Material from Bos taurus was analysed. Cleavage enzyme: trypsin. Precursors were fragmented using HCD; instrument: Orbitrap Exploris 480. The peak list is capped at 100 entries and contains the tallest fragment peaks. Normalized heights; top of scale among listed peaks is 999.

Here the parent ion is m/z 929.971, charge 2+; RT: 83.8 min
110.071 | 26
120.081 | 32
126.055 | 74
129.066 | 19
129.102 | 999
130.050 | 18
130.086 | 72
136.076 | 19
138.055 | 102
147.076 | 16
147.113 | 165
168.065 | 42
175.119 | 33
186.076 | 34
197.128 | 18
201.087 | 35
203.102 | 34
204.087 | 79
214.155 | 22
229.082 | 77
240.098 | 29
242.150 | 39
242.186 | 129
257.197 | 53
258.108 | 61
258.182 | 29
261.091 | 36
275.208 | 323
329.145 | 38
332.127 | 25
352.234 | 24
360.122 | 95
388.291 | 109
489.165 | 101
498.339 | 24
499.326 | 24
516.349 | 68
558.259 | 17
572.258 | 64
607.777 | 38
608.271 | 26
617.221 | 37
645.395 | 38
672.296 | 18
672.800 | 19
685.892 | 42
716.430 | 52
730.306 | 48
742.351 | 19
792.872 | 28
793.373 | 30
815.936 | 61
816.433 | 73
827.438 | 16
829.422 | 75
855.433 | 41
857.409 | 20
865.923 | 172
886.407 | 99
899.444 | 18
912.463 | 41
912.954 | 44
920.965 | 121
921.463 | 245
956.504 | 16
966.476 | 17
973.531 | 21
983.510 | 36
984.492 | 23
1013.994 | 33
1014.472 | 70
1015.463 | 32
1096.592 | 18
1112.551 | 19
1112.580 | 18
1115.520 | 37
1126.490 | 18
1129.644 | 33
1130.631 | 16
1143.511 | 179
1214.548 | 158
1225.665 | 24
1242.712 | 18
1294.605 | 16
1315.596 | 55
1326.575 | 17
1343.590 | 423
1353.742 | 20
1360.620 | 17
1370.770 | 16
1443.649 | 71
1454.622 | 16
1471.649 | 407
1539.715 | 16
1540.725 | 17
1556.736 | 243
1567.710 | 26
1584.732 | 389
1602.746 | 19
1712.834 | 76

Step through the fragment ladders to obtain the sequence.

The precursor at m/z 929.971 with charge 2+ has a neutral mass of 1857.927 Da.

y series, C-terminal end first, starting from the mass of water plus a proton (19.018):
y1 147.113: +128.095 = K
y2 275.208: +128.095 = K
y3 388.291: +113.083 = L/I
y4 516.349: +128.058 = Q
y5 645.395: +129.046 = E
y6 716.430: +71.035 = A
y8 973.531: +257.101 = a gap that may be A + W, or C(+57.02) + P, or E + Q (this step gives no order)
y10 1242.712: +269.181 = a gap that may be L/I + R (this step gives no order)
y11 1370.770: +128.058 = Q
Whole peptide (MH+) minus the last y ion: 488.16 = a gap that this step does not resolve

b series, read from the N-terminus, beginning at a proton (1.007):
b2 229.082: +228.075 = a gap that may be M + P, or N + N (this step gives no order)
b3 360.122: +131.040 = M
b4 489.165: +129.043 = E
b5 617.221: +128.056 = Q
b6 730.306: +113.085 = L/I
b7 886.407: +156.101 = R
b8 1014.472: +128.065 = Q
b9 1143.511: +129.039 = E
b10 1214.548: +71.037 = A
b11 1343.590: +129.042 = E
b12 1471.649: +128.059 = Q
b13 1584.732: +113.083 = L/I
b14 1712.834: +128.102 = K
Remainder from the last b ion to MH+ minus water: 128.09 = K

What the steps support is <228.075>MEQLRQEAEQLKK; they leave the rest open. Any L could be I.

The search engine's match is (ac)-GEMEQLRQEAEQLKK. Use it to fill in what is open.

(ac)-GE weighs 228.075, for the gap of 228.075.
Calculated mass 1857.925 Da; observed 1857.927 Da.

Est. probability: 99%
What each peak is: 129.102 (y1-H2O), 1343.590 (b11), 1471.649 (b12), 1584.732 (b13), 275.208 (y2), 921.463 (p-NH3^2), 1556.736 (a13), 1143.511 (b9), 147.113 (y1), 1214.548 (b10), 242.186 (int. LK), 920.965 (p-H2O^2), 388.291 (y3), 489.165 (b4), 886.407 (b7), 360.122 (b3), 229.082 (b2), 1712.834 (b14), 816.433 (y13^2 iso1), 130.086 (y1-NH3), 1443.649 (a12), 1014.472 (b8), 516.349 (y4), 572.258 (b9^2), 815.936 (y13^2), 258.108 (int. EQ), 1315.596 (a11), 257.197 (y2-H2O), 716.430 (y6), 730.306 (b6), 685.892 (y11^2), 242.150 (int. QL), 645.395 (y5), 329.145 (int. QEA), 607.777 (b10^2), 617.221 (b5), 1115.520 (a9), 261.091 (int. EM), 201.087 (a2), 793.373 (b13^2 iso1), 240.098 (int. EQ-H2O), 258.182 (y2-NH3), 792.872 (b13^2), 1567.710 (b13-NH3), 332.127 (a3), 499.326 (y4-NH3), 498.339 (y4-H2O), 214.155 (int. QL-CO), 973.531 (y8), 1353.742 (y11-NH3), 672.800 (b11^2 iso1), 1242.712 (y10), 672.296 (b11^2), 1126.490 (b9-NH3), 1454.622 (b12-NH3), 956.504 (y8-NH3), 1370.770 (y11)